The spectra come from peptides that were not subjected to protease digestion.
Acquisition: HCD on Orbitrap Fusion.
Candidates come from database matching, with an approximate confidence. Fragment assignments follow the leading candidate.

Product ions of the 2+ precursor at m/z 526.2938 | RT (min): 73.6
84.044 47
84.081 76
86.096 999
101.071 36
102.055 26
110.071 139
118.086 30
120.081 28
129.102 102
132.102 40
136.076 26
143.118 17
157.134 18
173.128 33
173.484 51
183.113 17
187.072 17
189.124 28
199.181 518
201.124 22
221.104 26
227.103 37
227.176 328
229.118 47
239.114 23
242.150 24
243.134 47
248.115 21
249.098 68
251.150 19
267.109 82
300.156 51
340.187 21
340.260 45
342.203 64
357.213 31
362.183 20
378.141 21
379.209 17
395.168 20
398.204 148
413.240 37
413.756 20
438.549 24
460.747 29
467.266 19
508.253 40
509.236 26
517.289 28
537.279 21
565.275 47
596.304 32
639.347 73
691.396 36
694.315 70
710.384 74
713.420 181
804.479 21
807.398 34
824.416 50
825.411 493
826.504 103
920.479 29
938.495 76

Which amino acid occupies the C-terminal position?
Leucine or isoleucine, i.e. L/I.

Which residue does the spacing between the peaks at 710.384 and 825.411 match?
Measured gap 115.027 versus residue mass 115.027: a match to aspartate (D).

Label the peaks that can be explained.
86.096 imm L/I | 199.181 a(2) | 825.411 y(7) | 227.176 b(2) | 398.204 y(3) | 110.071 imm H | 267.109 HE internal | 938.495 y(8) | 710.384 y(6) | 639.347 y(5) | 249.098 HE-H2O internal | 342.203 b(3) | 300.156 LDA internal | 229.118 LD internal | 84.044 imm E-H2O | 243.134 y(2)-H2O | 508.253 y(4)-H2O | 132.102 y(1) | 413.240 b(4) | 101.071 imm Q | 807.398 y(7)-H2O | 920.479 b(8) | 460.747 b(8) 2+ | 517.289 parent-H2O 2+ | 509.236 y(4)-NH3 | 102.055 imm E | 242.150 LQ internal | 239.114 HE-CO internal | 201.124 LD-CO internal | 395.168 QHE internal | 187.072 DA internal | 379.209 LQH internal

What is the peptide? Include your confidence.
LLDALQHEL - 98%

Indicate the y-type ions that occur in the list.
y1, y3, y5, y6, y7 and y8.

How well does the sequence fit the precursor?
The calculated m/z is 526.2928, so the error is +2.0 ppm.

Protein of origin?
HAUS augmin-like complex subunit 8 (HAUS8, Q9BT25), residues 261 to 269.

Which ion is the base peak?
m/z 86.096 is assigned as imm L/I, that is, the immonium ion of leucine or isoleucine.